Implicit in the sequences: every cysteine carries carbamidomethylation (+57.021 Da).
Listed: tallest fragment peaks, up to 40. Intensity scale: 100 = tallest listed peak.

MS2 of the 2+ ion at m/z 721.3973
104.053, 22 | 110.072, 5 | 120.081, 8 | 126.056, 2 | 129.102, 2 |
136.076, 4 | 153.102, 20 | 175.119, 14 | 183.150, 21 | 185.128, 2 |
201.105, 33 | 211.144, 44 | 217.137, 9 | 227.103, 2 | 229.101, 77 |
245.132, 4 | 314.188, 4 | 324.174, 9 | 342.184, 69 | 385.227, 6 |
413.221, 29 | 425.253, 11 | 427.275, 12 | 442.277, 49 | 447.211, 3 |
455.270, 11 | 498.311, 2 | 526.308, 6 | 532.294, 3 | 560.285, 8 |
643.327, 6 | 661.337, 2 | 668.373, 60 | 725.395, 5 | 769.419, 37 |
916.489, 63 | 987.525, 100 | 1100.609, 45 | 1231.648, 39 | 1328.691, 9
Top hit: IPMIAFTPEPGIR (confidence 75%); else IPMLAFTPEPGIR (confidence 25%)
I/L variants: identical fragment masses.
Neutral mass: 1440.780 Da
Annotation (top candidate):
ion	m/z
immonium M	104.053
immonium F	120.081
y1	175.119
a2	183.150
IA internal	185.128
PM-CO internal	201.105
b2	211.144
MI-CO internal	217.137
PE internal	227.103
PM internal	229.101
MI internal	245.132
a3	314.188
b3-H2O	324.174
b3	342.184
PMIA internal	413.221
y4-NH3	425.253
a4	427.275
y4	442.277
b4	455.270
a5	498.311
b5	526.308
PMIAFT internal	661.337
y6	668.373
y7	769.419
y8	916.489
y9	987.525
y10	1100.609
y11	1231.648

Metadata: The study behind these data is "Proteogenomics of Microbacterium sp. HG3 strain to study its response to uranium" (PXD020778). The sample under study is from Microbacterium sp. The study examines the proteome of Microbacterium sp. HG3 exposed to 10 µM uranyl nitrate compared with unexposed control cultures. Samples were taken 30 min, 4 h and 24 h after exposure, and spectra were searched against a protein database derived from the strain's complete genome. Proteins were proteolysed with trypsin. Recorded on Q Exactive HF.